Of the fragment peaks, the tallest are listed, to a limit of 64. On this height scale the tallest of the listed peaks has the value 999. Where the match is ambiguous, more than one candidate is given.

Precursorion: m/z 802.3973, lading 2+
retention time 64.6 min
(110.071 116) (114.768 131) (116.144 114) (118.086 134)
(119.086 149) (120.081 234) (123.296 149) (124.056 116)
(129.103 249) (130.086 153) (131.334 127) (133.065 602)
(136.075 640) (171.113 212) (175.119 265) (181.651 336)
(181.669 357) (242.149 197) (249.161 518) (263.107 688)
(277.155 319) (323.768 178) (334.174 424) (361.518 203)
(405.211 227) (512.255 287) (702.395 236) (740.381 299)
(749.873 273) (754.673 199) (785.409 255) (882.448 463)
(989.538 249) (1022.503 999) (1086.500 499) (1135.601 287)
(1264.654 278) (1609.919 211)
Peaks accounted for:
m/z 175.12: y1+ +R
m/z 512.26: y4+ +AHE
m/z 740.38: y6+ +VE
m/z 882.45: y8+ +AA
m/z 1086.50: y10+ +GM[Oxidation]
m/z 277.16: b2+ +YL
m/z 334.17: b3+ +G
m/z 405.21: b4+ +A
m/z 1022.50: y10-CH4SO+
m/z 249.16: a2+
m/z 242.15: internal LGA
m/z 110.07: imm(H)
m/z 136.08: imm(Y)
Peptide call: YLGAIGM[Oxidation]AAVEAHER
Match confidence: 0.99
Runners-up: none found
Modifications: oxidation on M7; Formula: C69H110N20O22S; Theoretical neutral mass: 1602.7824 Da; Precursor mass error: -1.5 ppm; Share of listed intensity explained: 46%; Backbone bonds with an ion: 8 of 14; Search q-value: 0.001; Protein: Probable cysteine desulfurase (csd, P9WQ69); Position in protein: 299-313; Protein's organism: Mycobacterium tuberculosis; Residues whose order the peaks leave open: Y1-L2, G6-M7, V10-E11, A12-E14

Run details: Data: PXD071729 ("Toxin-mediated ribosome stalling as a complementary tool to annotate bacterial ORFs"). The sample derives from Mycobacterium tuberculosis H37Rv. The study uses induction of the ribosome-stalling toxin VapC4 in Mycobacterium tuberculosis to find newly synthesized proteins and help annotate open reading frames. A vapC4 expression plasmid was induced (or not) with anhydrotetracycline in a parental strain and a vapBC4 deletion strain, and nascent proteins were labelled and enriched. Digest: trypsin. MS/MS acquired on Orbitrap Eclipse.